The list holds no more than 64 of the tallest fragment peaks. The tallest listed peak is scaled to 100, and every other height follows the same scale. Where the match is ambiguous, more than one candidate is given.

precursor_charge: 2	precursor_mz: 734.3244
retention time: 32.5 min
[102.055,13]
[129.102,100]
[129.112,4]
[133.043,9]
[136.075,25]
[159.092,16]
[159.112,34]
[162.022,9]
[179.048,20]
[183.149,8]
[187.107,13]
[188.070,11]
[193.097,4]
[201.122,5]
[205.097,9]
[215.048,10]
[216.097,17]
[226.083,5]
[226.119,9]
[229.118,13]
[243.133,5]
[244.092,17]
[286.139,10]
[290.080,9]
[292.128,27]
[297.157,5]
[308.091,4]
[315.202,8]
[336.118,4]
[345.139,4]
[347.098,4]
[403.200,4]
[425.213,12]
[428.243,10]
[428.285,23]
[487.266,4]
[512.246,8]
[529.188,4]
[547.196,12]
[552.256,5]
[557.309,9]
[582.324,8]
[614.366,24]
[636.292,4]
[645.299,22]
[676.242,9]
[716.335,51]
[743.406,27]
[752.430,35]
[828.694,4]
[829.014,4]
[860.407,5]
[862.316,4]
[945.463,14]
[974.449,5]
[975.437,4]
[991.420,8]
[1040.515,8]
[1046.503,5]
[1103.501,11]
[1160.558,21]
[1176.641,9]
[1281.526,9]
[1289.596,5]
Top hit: SVKLWESDTNECG
Confidence: very high
Molecular formula: C61H94N16O24S
Monoisotopic mass: 1466.6348 Da
Error: -0.3 ppm
Precursor neutral mass: 1466.634 Da
Residues the ladder does not order: S1-V2, S7-D8, C12-G13
Matched peaks:
a2: 159.112
b6: 743.406
b5: 614.366
b4: 428.285
b11(2+): 645.299
b10: 1160.558
y2: 179.048
imm. W: 159.092
b8: 945.463
b2: 187.107
imm. E: 102.055
y11: 1281.526
internal KLWE: 557.309
y3-H2O: 290.080
b3: 315.202
b11: 1289.596
b9: 1046.503
internal TNE: 345.139
y3: 308.091
b11-H2O(2+): 636.292
internal NEC: 347.098

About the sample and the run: The sample: organism: Tityus metuendus; material: crude soluble venom; extract: multi-enzymatic limited digestion (trypsin, Glu-C, chymotrypsin); method: nanoLC-MS/MS, Q Exactive Plus, positive mode, DDA Top12. Fragmented by HCD.